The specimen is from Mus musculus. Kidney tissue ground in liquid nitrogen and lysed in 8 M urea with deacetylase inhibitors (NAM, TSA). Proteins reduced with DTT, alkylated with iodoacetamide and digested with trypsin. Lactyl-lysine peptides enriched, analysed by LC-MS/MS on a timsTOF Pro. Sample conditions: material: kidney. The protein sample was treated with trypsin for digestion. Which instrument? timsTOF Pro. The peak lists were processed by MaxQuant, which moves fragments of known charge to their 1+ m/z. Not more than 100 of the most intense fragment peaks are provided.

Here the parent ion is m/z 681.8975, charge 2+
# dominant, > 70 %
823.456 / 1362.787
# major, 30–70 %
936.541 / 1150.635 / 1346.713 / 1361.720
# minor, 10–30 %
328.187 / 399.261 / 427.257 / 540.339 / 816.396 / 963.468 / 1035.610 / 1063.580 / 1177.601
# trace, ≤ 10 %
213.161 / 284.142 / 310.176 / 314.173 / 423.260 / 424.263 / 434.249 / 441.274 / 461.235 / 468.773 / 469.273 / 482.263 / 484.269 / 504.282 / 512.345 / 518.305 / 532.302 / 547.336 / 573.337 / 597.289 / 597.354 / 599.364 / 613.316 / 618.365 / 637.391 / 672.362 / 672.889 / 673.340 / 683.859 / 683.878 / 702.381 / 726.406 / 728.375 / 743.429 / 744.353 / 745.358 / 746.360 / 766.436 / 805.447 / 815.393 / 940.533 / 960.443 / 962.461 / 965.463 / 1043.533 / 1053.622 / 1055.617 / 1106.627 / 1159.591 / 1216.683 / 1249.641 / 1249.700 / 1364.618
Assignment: IVDVIGEK[hydroxyisobutyryl]IYK (probable, 90%)
Elemental formula: C64H107N13O19 | Theoretical neutral mass: 1361.7806 Da | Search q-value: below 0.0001 | Neutral mass: 1361.780 Da | Order not shown by the fragments: none
Assigned peaks:
prec+ 1362.79
y6+ 823.46
y9+ 1150.64
y7+ 936.54
b4+ 427.26
a4+ 399.26
b3+ 328.19
b5+ 540.34
y8+ 1035.61
y5+ 766.44
y10+ 1249.70
b8+ 940.53
y4+ 637.39
prec-H2O++ 672.89
a5+ 512.35
b2+ 213.16
b6+ 597.35
b9+ 1053.62
b7+ 726.41
y2+ 310.18
y6-H2O+ 805.45
int(VDV) 314.17
b10+ 1216.68
y3+ 423.26
y7++ 468.77
y8++ 518.31